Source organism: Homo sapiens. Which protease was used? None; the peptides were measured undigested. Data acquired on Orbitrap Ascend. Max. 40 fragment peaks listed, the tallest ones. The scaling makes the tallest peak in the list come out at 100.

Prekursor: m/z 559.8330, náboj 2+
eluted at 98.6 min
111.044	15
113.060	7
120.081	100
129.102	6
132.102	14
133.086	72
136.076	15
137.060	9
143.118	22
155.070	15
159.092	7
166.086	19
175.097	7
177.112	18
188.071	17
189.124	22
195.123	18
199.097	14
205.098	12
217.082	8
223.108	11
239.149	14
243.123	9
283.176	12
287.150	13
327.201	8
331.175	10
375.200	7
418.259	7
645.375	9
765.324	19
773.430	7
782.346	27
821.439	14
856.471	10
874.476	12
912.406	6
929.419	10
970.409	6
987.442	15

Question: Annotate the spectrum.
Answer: immonium F at 120.08, y1 at 132.10, b2-NH3 at 287.15, b5 at 645.38, b6 at 773.43, b7-H2O at 856.47, b7 at 874.48

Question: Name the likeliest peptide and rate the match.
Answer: RFIEVQTLL (98%)